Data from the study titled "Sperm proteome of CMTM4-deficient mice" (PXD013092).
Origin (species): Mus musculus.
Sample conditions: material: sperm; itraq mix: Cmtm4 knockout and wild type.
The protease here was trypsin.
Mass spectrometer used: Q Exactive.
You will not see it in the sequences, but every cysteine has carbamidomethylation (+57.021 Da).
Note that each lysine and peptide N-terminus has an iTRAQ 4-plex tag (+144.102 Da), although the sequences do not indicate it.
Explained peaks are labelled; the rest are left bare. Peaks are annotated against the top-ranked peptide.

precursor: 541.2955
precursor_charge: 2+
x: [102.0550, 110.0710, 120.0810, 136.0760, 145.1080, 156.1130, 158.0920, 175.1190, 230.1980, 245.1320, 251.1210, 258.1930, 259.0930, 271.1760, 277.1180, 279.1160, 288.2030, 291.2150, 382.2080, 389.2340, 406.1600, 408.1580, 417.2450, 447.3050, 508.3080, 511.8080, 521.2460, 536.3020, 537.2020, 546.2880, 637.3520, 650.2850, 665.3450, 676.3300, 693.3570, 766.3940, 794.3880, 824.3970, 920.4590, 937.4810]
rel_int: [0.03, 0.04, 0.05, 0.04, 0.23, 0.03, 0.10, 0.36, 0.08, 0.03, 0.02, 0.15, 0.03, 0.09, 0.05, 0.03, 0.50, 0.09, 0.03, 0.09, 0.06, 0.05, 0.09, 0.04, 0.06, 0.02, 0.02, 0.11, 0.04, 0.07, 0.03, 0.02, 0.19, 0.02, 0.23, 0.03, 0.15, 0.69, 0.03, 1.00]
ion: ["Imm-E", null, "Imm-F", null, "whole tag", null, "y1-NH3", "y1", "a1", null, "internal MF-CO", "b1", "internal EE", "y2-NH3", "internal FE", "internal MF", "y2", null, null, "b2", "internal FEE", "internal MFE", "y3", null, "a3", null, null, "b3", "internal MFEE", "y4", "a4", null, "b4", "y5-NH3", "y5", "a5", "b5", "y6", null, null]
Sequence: LMFEELR (very high, 99%)
PTMs: only the fixed ones | Chemical formula: C46[13C]3H80N11[15N]O13S | Theoretical neutral mass: 1080.5760 Da | Precursor error: +0.5 ppm | Explained intensity: 72% | Cleavages seen: 6 of 6 | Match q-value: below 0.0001 | From protein: RNA-splicing ligase RtcB homolog (Rtcb, Q99LF4)